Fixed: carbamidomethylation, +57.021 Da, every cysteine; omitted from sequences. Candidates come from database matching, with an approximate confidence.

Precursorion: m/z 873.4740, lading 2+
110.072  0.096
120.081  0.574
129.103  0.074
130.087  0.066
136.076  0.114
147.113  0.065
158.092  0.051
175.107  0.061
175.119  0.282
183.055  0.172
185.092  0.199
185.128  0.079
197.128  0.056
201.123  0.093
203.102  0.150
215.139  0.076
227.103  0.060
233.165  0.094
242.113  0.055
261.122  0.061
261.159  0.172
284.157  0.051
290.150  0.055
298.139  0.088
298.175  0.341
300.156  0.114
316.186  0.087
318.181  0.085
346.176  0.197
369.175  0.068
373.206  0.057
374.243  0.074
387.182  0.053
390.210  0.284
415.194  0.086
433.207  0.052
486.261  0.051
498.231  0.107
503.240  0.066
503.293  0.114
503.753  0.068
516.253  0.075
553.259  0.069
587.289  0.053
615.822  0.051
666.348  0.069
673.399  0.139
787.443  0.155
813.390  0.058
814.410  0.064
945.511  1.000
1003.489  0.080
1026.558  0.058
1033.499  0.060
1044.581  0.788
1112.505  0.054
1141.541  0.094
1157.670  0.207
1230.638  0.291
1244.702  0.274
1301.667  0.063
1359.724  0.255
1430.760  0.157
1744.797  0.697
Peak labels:
y9: 945.511
y10: 1044.581
b3-18: 298.175
y3: 390.210
y1: 175.119
y12: 1244.702
y13: 1359.724
y11: 1157.670
b2-18: 185.092
y14: 1430.760
y7: 787.443
b2: 203.102
y6: 673.399
int(LAD): 300.156
y4: 503.293
int(SL): 201.123
b3: 316.186
int(LA): 185.128
int(TL): 215.139
a2: 175.107
int(TL-18): 197.128
y1-17: 158.092
Assignment: TTLADSLVASNGIISQR 99%
PTMs: none
Monoisotopic mass: 1744.9319 Da
Precursor mass error: +0.9 ppm
Intensity explained: 52%
Bonds covered: 12 of 16
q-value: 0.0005
Residues whose order the peaks leave open: A9-S10, G12-I13, S15-Q16

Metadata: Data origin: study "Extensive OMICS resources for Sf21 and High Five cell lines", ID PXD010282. Species in the dataset: Spodoptera frugiperda and Trichoplusia ni. Experimental condition: strain: Sf21; material: cells; extract: tryptic peptides, high pH reversed-phase prefractionated; method: MaxQuant Andromeda peak list, HCD FTMS. Proteolytic enzyme: trypsin. Charge deconvolution was applied to those fragments whose charge was readable.